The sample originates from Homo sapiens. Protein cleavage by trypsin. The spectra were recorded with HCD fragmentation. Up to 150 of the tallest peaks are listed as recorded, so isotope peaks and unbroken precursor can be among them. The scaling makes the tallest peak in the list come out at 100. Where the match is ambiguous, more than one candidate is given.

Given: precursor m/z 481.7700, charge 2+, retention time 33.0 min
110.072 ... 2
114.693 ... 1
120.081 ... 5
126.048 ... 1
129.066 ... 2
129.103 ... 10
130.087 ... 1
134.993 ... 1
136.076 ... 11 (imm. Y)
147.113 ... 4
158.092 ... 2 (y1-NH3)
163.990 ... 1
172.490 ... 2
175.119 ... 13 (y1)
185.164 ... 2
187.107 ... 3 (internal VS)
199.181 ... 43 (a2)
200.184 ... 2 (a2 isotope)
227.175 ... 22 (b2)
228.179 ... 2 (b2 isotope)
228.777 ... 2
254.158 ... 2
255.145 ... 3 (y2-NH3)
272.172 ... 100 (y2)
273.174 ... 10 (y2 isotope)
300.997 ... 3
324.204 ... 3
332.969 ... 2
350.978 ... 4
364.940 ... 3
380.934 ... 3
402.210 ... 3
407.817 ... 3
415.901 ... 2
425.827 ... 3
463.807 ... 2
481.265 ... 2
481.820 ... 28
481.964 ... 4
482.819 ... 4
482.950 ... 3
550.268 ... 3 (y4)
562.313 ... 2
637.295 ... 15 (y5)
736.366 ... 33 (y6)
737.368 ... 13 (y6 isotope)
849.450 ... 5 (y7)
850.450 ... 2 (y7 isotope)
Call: LLVSYDPR [almost certain]
Theoretical neutral mass: 961.5233 Da
Intensity explained: 72%
Bonds covered: 6 of 7
Species: Homo sapiens
Residues whose order the peaks leave open: Y5-D6